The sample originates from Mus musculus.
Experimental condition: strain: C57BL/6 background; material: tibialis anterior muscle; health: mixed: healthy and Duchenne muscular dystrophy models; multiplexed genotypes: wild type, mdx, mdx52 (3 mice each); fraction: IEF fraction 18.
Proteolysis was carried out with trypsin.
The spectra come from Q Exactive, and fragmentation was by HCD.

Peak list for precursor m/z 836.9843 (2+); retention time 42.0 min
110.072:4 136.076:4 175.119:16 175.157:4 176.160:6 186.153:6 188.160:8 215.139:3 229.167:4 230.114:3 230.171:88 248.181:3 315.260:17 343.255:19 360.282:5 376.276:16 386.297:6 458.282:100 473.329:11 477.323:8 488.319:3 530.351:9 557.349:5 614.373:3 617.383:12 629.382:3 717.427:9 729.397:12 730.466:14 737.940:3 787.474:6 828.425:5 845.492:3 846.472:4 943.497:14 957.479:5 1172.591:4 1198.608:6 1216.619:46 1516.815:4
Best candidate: [+229.1629]-VK[+100.0160]GDVDISGPK[+229.1629] (moderate, 80%) / something else (very weak, 20%)
Neutral mass: 1671.954 Da
Peak identities: 376.276 [y1]; 473.329 [y2]; 530.351 [y3]; 617.383 [y4]; 730.466 [y5]; 845.492 [y6]; 557.349 [b2]; 614.373 [b3]; 729.397 [b4]; 943.497 [b6]; 230.171 [whole tag]